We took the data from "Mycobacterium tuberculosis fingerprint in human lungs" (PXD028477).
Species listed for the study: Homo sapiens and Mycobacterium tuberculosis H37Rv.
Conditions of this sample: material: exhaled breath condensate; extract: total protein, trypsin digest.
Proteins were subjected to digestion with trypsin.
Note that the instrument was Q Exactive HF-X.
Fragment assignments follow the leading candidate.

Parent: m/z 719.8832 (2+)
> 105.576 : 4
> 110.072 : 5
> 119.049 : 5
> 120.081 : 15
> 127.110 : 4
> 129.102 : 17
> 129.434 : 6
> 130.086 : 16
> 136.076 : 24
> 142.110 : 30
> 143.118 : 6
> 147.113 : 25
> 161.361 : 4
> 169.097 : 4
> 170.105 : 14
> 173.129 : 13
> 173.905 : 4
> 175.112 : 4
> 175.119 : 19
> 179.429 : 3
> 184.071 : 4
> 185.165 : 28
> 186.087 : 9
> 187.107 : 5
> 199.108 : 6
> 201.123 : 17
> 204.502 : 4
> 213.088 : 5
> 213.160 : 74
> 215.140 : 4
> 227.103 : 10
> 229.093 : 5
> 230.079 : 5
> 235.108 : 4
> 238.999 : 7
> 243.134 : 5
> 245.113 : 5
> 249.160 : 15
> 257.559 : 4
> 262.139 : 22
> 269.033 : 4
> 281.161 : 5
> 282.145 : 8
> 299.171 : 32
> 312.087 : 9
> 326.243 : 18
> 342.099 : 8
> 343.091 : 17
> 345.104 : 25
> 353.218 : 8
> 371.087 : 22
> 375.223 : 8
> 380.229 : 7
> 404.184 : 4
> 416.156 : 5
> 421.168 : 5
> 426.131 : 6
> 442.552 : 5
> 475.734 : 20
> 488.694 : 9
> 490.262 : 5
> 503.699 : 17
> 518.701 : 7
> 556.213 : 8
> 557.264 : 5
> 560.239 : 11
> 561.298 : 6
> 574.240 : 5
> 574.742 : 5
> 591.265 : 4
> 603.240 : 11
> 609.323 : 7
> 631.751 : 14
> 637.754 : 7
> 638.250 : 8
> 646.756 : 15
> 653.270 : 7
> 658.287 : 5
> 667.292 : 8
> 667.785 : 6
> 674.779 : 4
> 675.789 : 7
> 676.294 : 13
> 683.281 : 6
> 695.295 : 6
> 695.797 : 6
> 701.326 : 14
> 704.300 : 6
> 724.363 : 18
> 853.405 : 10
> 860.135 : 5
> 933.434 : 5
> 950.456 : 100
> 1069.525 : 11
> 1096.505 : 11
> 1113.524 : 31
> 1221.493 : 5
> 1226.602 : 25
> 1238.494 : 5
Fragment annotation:
175.12 y1
490.26 y4
561.30 y5
724.36 y6
853.41 y7
950.46 y8
475.73 y8++
1113.52 y9
557.26 y9++
1226.60 y10
213.16 b2
326.24 b3
933.43 y8-NH3
1096.51 y9-NH3
185.17 a2
136.08 Imm-Y
Sequence: LVIYPEYASLDR
Estimated confidence: 0.99
Modifications: none | Theoretical neutral mass: 1437.7504 Da | Matched intensity: 35% | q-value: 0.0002 | Protein: Uncharacterized protein Rv0048c (Rv0048c, P9WM87) | Taxon: Mycobacterium tuberculosis | Precursor neutral mass: 1437.752 Da | Residues whose order the peaks leave open: L1-V2, S9-D11